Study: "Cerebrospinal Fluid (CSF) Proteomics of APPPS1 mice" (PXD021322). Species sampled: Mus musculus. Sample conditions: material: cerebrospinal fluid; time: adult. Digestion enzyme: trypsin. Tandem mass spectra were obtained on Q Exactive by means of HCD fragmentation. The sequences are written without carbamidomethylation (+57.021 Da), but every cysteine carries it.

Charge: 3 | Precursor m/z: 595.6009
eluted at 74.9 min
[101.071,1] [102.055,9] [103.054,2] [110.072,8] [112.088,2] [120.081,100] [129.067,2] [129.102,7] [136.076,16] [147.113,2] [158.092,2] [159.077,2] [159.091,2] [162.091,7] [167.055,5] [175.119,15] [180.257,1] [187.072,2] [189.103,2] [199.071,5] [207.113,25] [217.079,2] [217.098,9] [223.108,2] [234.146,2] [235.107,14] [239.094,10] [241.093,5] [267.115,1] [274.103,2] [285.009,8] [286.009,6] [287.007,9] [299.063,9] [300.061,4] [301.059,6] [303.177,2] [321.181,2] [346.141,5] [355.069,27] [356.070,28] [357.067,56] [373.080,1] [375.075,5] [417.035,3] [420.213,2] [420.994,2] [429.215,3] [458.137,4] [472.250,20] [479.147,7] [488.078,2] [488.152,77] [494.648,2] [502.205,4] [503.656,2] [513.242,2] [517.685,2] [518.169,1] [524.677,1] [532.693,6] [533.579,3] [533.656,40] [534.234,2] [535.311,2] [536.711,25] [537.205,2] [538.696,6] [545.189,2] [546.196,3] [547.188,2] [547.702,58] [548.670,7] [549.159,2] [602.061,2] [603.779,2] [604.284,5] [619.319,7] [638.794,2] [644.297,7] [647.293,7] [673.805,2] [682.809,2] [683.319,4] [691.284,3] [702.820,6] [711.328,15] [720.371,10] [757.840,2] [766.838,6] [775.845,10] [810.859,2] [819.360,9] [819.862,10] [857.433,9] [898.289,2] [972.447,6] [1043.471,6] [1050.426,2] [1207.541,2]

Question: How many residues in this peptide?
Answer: 16 amino acid residues.

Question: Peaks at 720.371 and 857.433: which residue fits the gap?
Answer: Here the gap is 137.062, a match for histidine (H) with its residue mass of 137.059.

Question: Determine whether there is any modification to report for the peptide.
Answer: No modification to report.

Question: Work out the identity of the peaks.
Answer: 175.12 -> y1 +R | 472.25 -> y4 +PAE | 619.32 -> y5 +F | 720.37 -> y6 +T | 857.43 -> y7 +H | 429.22 -> y7++ | 972.45 -> y8 +D | 603.78 -> y10++ +YA | 647.29 -> y11++ +S | 682.81 -> y12++ +A | 711.33 -> y13++ +G | 775.85 -> y14++ +E | 819.36 -> y15++ +S | 235.11 -> b2 +FS | 158.09 -> y1-NH3 | 420.21 -> y7-H2O++ | 513.24 -> y9-H2O++ | 673.81 -> y12-H2O++ | 702.82 -> y13-NH3++ | 766.84 -> y14-H2O++ | 217.10 -> b2-H2O | 346.14 -> b3-H2O | 207.11 -> a2 | 274.10 -> internal SEG | 102.06 -> imm(E) | 110.07 -> imm(H) | 112.09 -> imm(R-NH3) | 120.08 -> imm(F) | 136.08 -> imm(Y) | 819.86 -> y15++ iso1

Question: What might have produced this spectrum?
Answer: FSEGASYADHTFPAER
How sure: confident

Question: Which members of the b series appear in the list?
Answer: b2.

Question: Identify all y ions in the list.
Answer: y1, y4, y5, y6, y7, y8, y10, y11, y12, y13, y14 and y15.